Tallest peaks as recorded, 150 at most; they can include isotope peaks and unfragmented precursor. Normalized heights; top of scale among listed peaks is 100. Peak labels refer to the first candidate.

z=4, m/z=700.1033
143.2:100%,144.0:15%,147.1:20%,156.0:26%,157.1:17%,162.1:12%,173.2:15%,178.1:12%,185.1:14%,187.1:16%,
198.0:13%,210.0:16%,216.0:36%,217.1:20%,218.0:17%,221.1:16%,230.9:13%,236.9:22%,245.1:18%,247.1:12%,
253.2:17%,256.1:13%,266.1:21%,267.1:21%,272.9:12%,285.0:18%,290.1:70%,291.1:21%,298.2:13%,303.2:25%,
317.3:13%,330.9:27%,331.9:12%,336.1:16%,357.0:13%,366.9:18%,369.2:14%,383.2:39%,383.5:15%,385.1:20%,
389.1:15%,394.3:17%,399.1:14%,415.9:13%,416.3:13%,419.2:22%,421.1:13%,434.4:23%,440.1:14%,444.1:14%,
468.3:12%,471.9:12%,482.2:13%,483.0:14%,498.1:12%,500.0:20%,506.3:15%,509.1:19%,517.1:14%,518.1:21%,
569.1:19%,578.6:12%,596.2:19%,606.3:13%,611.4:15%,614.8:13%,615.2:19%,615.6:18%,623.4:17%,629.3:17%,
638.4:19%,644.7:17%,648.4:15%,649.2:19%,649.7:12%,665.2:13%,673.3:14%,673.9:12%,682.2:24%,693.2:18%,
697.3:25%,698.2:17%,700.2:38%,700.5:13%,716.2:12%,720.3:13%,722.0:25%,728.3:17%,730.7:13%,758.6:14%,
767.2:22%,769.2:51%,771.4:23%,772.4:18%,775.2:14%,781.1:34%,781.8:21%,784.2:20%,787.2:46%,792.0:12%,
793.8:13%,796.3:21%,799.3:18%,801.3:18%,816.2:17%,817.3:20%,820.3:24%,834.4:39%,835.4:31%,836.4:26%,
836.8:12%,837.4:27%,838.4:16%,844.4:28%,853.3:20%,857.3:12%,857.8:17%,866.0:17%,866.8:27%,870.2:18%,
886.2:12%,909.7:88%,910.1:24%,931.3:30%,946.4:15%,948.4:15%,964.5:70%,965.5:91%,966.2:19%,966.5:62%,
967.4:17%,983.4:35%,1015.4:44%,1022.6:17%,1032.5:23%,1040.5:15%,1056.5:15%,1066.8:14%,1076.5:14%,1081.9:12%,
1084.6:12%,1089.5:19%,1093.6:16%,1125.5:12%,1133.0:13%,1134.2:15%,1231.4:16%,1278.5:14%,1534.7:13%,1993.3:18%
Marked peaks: 290.1 [a(2)] | 964.5 [y(9)] | 834.4 [b(7)] | 383.2 [y(3)] | 697.3 [y(6)] | 434.4 [y(8)^2] | 419.2 [b(3)] | 266.1 [y(2)-18] | 796.3 [y(7)] | 817.3 [b(7)-17] | 853.3 [b(15)^2] | 147.1 [y(1)] | 966.2 [b(17)^2] | 816.2 [b(7)-18] | 648.4 [b(5)] | 482.2 [y(4)] | 1133.0 [y(21)^2] | 1125.5 [b(10)]
Proposed sequence: [Carbamidomethyl]-IFTNDADFSGITNDHKPAVSQVVHK (prob. 65%)
Measured neutral mass: 2796.384 Da

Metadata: The enzyme used for digestion was trypsin. Fragmentation method: HCD. MS2 resolution: low (0.5 m/z tolerance).